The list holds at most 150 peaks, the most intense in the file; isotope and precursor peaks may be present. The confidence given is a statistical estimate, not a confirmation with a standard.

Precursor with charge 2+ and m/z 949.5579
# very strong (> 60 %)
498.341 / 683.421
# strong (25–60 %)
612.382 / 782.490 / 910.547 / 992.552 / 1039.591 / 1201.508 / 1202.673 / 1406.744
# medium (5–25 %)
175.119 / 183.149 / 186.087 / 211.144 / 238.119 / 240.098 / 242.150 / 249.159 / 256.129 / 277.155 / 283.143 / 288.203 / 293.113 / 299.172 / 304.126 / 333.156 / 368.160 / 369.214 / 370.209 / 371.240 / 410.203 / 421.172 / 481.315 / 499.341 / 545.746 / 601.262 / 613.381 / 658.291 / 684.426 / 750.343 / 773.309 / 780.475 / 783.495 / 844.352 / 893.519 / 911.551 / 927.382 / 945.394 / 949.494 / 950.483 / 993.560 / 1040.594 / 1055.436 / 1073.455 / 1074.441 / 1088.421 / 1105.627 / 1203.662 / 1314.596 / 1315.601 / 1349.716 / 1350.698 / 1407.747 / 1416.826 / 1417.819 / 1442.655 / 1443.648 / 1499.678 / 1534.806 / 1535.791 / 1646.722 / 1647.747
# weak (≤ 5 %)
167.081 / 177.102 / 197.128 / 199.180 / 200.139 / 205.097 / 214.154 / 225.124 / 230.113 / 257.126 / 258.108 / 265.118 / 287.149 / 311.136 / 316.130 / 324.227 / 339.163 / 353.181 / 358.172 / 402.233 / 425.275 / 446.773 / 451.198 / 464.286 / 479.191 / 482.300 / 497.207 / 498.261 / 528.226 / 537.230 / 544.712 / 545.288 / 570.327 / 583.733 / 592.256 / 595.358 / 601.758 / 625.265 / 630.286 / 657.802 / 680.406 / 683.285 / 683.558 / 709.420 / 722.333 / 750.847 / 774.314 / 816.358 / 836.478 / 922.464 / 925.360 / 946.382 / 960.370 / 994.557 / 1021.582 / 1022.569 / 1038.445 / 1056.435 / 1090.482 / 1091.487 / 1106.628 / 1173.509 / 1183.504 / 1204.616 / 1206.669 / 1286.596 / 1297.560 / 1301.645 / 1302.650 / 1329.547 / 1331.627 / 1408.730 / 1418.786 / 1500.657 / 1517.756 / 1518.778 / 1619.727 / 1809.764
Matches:
  LLPSAPLTLPDGPAAIPVR (90%)
Precursor mass error: -1.3 ppm
Explained intensity: 10%
Bonds covered: 9 of 18
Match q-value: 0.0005
From protein: Protein transport protein sec16 (SEC16A, F1N6K7)
Protein positions: 1927-1945
Organism: Bos taurus
Precursor neutral mass: 1897.101 Da
Fragment annotation: 175.119 = y1 | 199.180 = a2 | 324.227 = b3 | 371.240 = y3 | 464.286 = b5-H2O | 482.300 = b5 | 780.475 = y8 | 836.478 = y17++ | 992.552 = y10 | 993.560 = y10 M+1 | 994.557 = y10 M+2 | 1105.627 = y11 | 1106.628 = y11 M+1 | 1206.669 = y12 | 1416.826 = y14 | 1417.819 = y14 M+1
Probable co-eluting peptide: IYEDHDATQQLQGFYEQVANPLLR, 3+, precursor 950.14. Ions: 277.155 = b2 | 288.203 = y2 | 498.341 = y4 | 612.382 = y5 | 683.421 = y6 | 773.309 = b6 | 782.490 = y7 | 844.352 = b7 | 910.547 = y8 | 945.394 = b8 | 1039.591 = y9 | 1073.455 = b9 | 1201.508 = b10 | 1314.596 = b11 | 1349.716 = y11 | 1406.744 = y12 | 1442.655 = b12 | 1499.678 = b13 | 1534.806 = y13

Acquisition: The sample comes from Bos taurus. For digestion, trypsin was used. Which instrument and fragmentation? Q Exactive HF and HCD.